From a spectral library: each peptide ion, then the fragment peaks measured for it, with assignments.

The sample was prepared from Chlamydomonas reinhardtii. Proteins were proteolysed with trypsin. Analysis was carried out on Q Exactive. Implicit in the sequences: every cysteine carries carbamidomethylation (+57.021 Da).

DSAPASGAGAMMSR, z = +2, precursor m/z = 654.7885
256.095, 13 b3-H2O
340.195, 9
368.217, 3
371.234, 15
379.197, 10
384.199, 15
385.221, 7
387.204, 12
392.234, 25
433.159, 22
435.271, 17
444.238, 10
444.307, 6
491.271, 17
500.224, 9
501.097, 13
509.546, 17
516.626, 5
518.244, 100 y11++
525.857, 4
528.610, 15
529.219, 8 b6
553.755, 34 y12++
554.265, 22
554.796, 4
572.340, 29
574.183, 9
574.278, 2
575.149, 10
579.172, 12
581.276, 15
590.331, 11
615.296, 7
634.169, 18
639.273, 8 b8-H2O
646.359, 10
647.356, 18
652.280, 34 y6
652.303, 7
675.391, 3
690.217, 11
723.316, 11 y7
734.320, 18
743.423, 47
744.417, 25
757.266, 5
780.355, 10 y8
781.354, 35
867.390, 16 y9
883.394, 5
893.405, 13
916.395, 20 b11
929.429, 7
939.426, 13
995.432, 5
1018.450, 8 y11-NH3
1035.469, 48 y11
1062.431, 9
1090.569, 3
1109.480, 1
Certainty: confident, 99%

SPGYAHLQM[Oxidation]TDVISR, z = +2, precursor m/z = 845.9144
330.180, 2
360.170, 4
387.163, 4 b4-H2O
405.178, 3 b4
407.217, 5
430.196, 3
444.277, 1
469.230, 8
474.299, 3 y4
476.217, 7 b5
498.213, 4
554.280, 3
608.320, 4 y10++
613.269, 9 b6
621.318, 5
660.294, 3
725.867, 7
726.349, 4 b7
731.427, 3
745.377, 4
765.039, 6
774.418, 3
802.392, 10 y14++
807.386, 4
813.921, 8
814.427, 10
829.339, 2
836.921, 6 precursor-H2O++
837.404, 3 y7
848.503, 3
965.475, 9 y8
977.458, 3
1020.570, 5
1191.545, 3
1216.552, 1
1223.660, 2
1253.615, 4
1258.585, 3
1287.663, 1
1690.821, 100 precursor
Certainty: confident, 99%

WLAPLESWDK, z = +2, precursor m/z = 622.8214
195.119, 6
200.152, 6
255.149, 4
272.179, 27
274.206, 1
300.177, 18
354.186, 4
355.176, 4
372.214, 4
386.161, 5
410.208, 3
427.221, 3
448.217, 3 y3
473.730, 3
480.244, 5
499.228, 3
535.257, 4
551.786, 6
561.518, 5
591.008, 3
591.827, 2
614.298, 8 precursor-NH3++
614.812, 7
615.342, 5
631.299, 3
664.293, 19 y5
694.362, 4
699.393, 2
728.327, 4
728.412, 4
741.356, 4
747.308, 2
777.373, 5 y6
856.434, 3
874.425, 39 y7
875.399, 3
880.464, 2
888.510, 4
888.533, 1
925.441, 3
927.448, 3 y8-H2O
945.407, 4
945.464, 100 y8
946.424, 6
947.509, 5
948.168, 2
1018.565, 6
1055.420, 3
1058.542, 17 y9
1131.598, 6
Certainty: confident, 99%